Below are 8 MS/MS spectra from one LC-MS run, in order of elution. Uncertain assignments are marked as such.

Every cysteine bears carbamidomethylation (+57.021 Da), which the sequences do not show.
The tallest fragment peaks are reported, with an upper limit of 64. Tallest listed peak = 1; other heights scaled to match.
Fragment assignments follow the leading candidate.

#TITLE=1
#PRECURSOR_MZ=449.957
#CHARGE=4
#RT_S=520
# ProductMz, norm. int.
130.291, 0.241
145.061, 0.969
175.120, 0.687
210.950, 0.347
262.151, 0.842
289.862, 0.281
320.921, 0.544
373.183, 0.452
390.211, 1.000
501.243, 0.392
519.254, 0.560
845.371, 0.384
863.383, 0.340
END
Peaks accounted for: b(2) = 145.061, y(1) = 175.120, y(2) = 262.151, y(3)-17 = 373.183, y(3) = 390.211, y(4)-18 = 501.243, y(4) = 519.254, y(8)-18 = 845.371, y(8) = 863.383
ID: SGSASRNHHGSAQ[Deamidated]EQSR
Confidence in the match: tentative
Could also be: SGSASRN[Deamidated]HHGSAQEQSR - doubtful

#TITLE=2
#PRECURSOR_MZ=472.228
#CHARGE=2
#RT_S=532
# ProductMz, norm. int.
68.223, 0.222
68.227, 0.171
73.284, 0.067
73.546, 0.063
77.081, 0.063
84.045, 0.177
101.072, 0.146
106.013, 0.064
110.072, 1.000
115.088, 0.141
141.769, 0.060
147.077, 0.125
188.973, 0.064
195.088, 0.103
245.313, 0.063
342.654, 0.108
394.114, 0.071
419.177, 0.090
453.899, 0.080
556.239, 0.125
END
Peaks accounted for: imm Q-17 = 84.045, imm Q = 101.072, imm H = 110.072, y(1) = 147.077, b(2) = 195.088, b(6)^2+ = 342.654, b(4) = 419.177, b(5) = 556.239
ID: HGSHHQLQ
Confidence in the match: confident

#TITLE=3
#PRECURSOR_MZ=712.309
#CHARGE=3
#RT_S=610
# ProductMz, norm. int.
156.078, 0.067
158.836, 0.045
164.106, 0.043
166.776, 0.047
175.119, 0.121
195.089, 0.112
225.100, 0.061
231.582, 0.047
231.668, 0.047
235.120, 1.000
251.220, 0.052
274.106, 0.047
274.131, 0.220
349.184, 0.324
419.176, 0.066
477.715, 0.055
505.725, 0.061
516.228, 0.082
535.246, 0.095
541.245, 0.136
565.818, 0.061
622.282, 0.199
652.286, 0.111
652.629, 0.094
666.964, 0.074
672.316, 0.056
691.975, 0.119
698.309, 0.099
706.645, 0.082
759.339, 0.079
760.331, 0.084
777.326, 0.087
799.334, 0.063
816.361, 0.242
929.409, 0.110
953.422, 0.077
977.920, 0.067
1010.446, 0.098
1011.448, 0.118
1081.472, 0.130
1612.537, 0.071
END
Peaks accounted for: y(1) = 175.119, int. GH = 195.089, int. SH = 225.100, b(2) = 235.120, int. SAD = 274.106, b(3)-18 = 274.131, y(3) = 349.184, y(10)^2+ = 505.725, b(5) = 516.228, y(5) = 535.246, y(11)^2+ = 541.245, y(6) = 622.282, y(7) = 759.339, y(8)-17 = 799.334, y(8) = 816.361, y(9) = 953.422, y(10) = 1010.446, y(10) isotope = 1011.448, y(11) = 1081.472
ID: HPGSHHEDRAGHGHSADSSR selected as M+1
Confidence in the match: fairly confident

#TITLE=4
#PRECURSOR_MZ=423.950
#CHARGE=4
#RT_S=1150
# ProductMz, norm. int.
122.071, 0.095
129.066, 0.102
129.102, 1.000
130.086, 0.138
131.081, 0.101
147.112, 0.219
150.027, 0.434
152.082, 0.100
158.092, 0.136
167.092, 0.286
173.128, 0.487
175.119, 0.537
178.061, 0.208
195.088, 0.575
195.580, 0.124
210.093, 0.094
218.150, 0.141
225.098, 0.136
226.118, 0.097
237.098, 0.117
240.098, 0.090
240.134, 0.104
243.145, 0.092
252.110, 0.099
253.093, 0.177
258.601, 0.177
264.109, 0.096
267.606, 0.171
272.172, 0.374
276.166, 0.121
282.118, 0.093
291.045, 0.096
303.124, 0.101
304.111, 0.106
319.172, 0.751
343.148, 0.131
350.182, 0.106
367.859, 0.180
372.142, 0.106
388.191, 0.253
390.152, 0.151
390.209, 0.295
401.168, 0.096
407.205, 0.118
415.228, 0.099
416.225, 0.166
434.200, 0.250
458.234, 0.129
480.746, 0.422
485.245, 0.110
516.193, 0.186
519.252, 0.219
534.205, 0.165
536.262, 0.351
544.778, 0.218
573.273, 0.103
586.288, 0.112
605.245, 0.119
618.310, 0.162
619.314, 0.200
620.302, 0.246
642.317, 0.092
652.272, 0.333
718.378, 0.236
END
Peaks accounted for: y(1)-17 = 158.092, y(1) = 175.119, b(3)^2+ = 195.580, a(2) = 225.098, b(2) = 253.093, b(5)-18^2+ = 258.601, int. HGS-18 = 264.109, b(5)^2+ = 267.606, int. HGS = 282.118, b(6)^2+ = 303.124, y(3) = 319.172, b(3)-18 = 372.142, b(3) = 390.152, y(7)^2+ = 416.225, y(4) = 434.200, y(8)^2+ = 480.746, b(5)-18 = 516.193, b(5) = 534.205, y(9)-17^2+ = 536.262, y(9)^2+ = 544.778, y(5)-17 = 573.273, b(6) = 605.245
ID: N[Deamidated]HHGSAQEQLRDGSR
Confidence in the match: confident

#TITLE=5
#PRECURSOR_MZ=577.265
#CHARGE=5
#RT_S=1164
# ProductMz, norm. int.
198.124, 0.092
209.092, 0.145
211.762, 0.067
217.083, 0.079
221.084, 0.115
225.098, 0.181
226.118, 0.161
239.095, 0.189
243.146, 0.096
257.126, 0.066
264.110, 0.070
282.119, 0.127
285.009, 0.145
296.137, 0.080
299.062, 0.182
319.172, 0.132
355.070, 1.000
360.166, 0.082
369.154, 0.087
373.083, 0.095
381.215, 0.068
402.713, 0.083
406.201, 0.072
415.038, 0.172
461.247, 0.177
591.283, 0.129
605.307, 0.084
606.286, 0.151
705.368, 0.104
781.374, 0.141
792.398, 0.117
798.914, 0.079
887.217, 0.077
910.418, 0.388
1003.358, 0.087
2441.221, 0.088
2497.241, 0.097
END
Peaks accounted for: b(3) = 296.137, y(3) = 319.172, b(7)^2+ = 360.166, y(6) = 705.368, y(7) = 792.398
ID: HGTTHGQIGDTTGHSHSGHGQSTQ[Deamidated]RGSR
Confidence in the match: tentative

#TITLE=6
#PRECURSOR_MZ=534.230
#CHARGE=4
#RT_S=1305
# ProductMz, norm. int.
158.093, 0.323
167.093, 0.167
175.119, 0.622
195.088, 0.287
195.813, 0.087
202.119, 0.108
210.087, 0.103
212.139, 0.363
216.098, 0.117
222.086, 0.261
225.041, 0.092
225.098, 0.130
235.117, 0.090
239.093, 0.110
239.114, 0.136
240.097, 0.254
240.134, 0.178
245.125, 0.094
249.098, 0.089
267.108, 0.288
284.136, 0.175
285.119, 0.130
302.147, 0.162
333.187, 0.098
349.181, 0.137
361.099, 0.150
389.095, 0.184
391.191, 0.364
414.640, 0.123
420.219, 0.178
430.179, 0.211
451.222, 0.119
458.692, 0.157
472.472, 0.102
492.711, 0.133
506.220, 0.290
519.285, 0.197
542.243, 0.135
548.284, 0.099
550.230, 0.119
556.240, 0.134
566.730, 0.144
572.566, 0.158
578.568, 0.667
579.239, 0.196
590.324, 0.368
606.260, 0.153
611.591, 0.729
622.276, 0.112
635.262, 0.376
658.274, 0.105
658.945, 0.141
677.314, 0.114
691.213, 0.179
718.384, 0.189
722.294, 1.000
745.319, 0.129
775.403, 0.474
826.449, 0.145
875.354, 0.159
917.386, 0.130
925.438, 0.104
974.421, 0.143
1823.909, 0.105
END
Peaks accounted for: y(1)-17 = 158.093, y(1) = 175.119, b(3)-17 = 284.136, y(3) = 391.191, y(7)^2+ = 430.179, y(8)^2+ = 458.692, y(4) = 506.220, y(10)^2+ = 566.730, y(5) = 635.262, y(6) = 722.294, y(16)^2+ = 917.386
ID: GSRVSQ[Deamidated]DRDSEGHSEDSER
Confidence in the match: leaning
Could also be: GSRVSQDRDSEGHSEDSER selected as M+1 - doubtful
Either deamidation, or the instrument picked a heavier isotope.

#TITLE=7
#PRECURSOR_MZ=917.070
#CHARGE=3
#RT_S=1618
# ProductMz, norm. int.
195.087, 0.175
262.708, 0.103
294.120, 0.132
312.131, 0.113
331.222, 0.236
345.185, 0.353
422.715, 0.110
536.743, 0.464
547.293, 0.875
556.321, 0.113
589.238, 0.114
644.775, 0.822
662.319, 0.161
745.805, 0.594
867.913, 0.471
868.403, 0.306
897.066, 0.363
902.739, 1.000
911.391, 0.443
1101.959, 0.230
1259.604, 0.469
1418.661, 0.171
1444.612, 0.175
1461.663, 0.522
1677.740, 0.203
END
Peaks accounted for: int. GH = 195.087, y(2) = 331.222, b(3) = 345.185, y(9)^2+ = 536.743, y(4) = 547.293, y(11)^2+ = 644.775, y(5) = 662.319, y(13)^2+ = 745.805, prec-17^3+ = 911.391, b(21)^2+ = 1101.959, b(12) = 1259.604, b(14)-17 = 1444.612, b(14) = 1461.663, b(16) = 1677.740
ID: TSRPR[Deamidated]GSSVSQDSDSEGHSEDSERR
Confidence in the match: leaning
Could also be: TSR[Deamidated]PRGSSVSQDSDSEGHSEDSERR - doubtful
The doubt is over which residue is modified.

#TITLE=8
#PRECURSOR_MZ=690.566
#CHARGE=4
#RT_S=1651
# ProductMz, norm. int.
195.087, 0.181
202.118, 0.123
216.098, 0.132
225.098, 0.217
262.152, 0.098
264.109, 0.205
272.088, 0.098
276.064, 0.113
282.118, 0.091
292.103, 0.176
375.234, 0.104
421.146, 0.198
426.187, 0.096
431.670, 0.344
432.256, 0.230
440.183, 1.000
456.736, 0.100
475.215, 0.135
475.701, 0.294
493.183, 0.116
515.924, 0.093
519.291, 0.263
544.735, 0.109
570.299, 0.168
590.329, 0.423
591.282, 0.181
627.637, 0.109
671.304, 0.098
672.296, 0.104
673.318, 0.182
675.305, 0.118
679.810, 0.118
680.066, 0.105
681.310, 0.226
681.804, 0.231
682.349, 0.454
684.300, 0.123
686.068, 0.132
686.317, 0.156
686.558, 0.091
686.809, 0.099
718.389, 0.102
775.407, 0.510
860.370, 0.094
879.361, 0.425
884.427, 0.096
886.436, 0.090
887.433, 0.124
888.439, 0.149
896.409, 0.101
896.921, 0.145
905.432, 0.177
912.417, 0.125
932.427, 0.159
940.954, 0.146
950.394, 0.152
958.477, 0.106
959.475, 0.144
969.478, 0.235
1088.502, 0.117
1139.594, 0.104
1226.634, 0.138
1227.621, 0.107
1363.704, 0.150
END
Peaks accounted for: y(4) = 432.256, b(8)^2+ = 475.701, prec-18^4+ = 686.068, prec-18^4+ isotope = 686.317, y(18)-17^2+ = 896.921, y(18)^2+ = 905.432, b(8) = 950.394, y(19)^2+ = 969.478
ID: DSMIEN[Deamidated]MKSSQTSGTNEQSSAIVSAR
Confidence in the match: doubtful

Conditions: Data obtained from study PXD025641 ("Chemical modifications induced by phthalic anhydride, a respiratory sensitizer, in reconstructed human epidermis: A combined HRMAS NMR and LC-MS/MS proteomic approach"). The sample was taken from Homo sapiens. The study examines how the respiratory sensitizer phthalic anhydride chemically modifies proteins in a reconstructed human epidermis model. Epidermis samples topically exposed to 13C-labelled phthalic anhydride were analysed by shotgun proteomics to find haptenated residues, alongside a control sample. Conditions of this sample: material: reconstructed human epidermis; treatment: phthalic anhydride (13C). Enzyme used for proteolysis: trypsin. What were the spectra measured on? Q Exactive HF.